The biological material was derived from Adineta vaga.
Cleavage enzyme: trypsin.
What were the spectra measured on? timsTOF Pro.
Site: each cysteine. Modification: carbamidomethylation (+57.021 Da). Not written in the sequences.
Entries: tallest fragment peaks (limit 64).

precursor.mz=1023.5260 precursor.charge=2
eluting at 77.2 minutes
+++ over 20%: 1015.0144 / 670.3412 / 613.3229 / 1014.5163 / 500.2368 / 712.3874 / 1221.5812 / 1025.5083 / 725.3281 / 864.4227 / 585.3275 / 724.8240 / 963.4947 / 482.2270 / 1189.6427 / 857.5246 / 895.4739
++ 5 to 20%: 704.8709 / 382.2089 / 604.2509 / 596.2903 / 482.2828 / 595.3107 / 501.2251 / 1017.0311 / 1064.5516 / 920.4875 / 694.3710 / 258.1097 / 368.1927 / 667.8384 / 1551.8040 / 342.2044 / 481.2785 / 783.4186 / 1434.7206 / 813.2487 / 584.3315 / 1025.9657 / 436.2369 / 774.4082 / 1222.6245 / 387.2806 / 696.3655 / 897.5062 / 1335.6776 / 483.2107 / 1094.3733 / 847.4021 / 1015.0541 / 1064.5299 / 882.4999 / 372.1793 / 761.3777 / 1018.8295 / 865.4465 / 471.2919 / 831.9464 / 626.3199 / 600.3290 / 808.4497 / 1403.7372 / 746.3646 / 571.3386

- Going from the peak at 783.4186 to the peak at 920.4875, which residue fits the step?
  Observed difference: 137.0689. Matching residue: histidine (H). Residue mass: 137.0589.

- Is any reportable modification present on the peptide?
  No, none to report.

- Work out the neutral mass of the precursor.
  Evaluating 2 × (m/z − 1.00728) gives 2045.037 Da.

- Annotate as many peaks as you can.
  {"b2": 258.11, "internal-EIV": 342.20, "internal-ELE": 372.18, "y4": 436.24, "b4-H2O": 482.23, "b4-NH3": 483.21, "b4": 500.24, "a5": 585.33, "b5-H2O": 595.31, "b5-NH3": 596.29, "b5": 613.32, "y12²⁺": 667.84, "y6": 670.34, "b6-H2O": 694.37, "b6": 712.39, "y7": 783.42, "b7-NH3": 808.45, "b8": 882.50, "y8": 920.49, "prec-H2O²⁺": 1014.52, "prec-NH3²⁺": 1015.01, "y11": 1221.58}

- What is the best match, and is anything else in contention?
  QELEIVLGDEHISFTTSK
Est. probability: 99%

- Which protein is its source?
  Mago nashi-like protein (EDS130_LOCUS25542, A0A815PAU4, Adineta ricciae), residues 89 to 106 (shared; other genes: 3).

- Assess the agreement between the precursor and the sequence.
  Theory gives m/z 1023.5231; the error is then +2.8 ppm.